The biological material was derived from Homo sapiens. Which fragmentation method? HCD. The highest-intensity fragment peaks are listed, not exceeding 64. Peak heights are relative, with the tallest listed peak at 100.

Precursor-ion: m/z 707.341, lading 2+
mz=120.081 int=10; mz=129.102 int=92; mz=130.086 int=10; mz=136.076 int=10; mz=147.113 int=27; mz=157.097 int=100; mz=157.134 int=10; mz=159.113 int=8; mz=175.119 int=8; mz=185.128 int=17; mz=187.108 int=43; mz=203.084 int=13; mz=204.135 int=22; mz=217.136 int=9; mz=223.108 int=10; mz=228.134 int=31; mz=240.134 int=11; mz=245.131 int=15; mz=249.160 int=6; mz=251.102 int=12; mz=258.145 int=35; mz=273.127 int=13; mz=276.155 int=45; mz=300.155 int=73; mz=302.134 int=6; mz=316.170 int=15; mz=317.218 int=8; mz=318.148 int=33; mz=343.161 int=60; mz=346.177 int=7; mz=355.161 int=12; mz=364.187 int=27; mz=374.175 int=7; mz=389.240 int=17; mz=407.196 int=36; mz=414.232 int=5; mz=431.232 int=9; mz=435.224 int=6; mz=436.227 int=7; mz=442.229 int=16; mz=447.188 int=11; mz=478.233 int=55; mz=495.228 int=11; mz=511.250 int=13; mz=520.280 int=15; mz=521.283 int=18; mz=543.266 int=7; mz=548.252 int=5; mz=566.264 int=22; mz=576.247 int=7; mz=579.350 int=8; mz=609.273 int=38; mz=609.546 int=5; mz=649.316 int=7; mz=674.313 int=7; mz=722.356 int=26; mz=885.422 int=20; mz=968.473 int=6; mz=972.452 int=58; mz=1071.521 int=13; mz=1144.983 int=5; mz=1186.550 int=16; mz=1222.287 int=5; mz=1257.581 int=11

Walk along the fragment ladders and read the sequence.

Precursor m/z = 707.341, charge = 2+, neutral mass = 1412.667 Da.

In the y series, reading runs from the C-terminus and begins at water plus a proton (19.018):
y1 147.113: +128.095 = K
y2 276.155: +129.042 = E
y3 407.196: +131.041 = M
y4 478.233: +71.037 = A
y5 609.273: +131.040 = M
y6 722.356: +113.083 = L/I
y7 885.422: +163.066 = Y
y8 972.452: +87.030 = S
y9 1071.521: +99.069 = V
y10 1186.550: +115.029 = D
y11 1257.581: +71.031 = A
End of the y ladder to MH+: 156.09 = possibly R, or G + V

b ladder from the N-terminus, baseline proton = 1.007:
b? 157.097: +156.090 = possibly R, or G + V
b? 228.134: +71.037 = A
b? 343.161: +115.027 = D
b? 442.229: +99.068 = V

Reading, N- to C-terminus: (156.090 Da)ADVSYLMAMEK (unresolved stretches are given as masses). L = Leu or Ile.

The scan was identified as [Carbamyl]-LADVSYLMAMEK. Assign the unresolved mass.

Gap 156.090 -> [Carbamyl]-L (156.090)
Whole peptide: calculated 1412.668 Da, measured 1412.667.

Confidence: confident
Annotation:
  147.113 y1
  276.155 y2
  407.196 y3
  478.233 y4
  609.273 y5
  722.356 y6
  885.422 y7
  972.452 y8
  1071.521 y9
  1186.550 y10
  1257.581 y11
  157.097 b1
  228.134 b2
  343.161 b3
  442.229 b4
  130.086 y1-NH3
  258.145 y2-H2O
  511.250 b5-H2O
  674.313 b6-H2O
  129.102 a1
  414.232 a4
  159.113 internal-VS-CO
  187.108 internal-VS
  203.084 internal-MA
  217.136 internal-LM-CO
  223.108 internal-SY-CO
  245.131 internal-LM
  251.102 internal-SY
  302.134 internal-DVS
  316.170 internal-LMA
  346.177 internal-SYL-H2O
  364.187 internal-SYL
  495.228 internal-SYLM
  136.076 immonium Y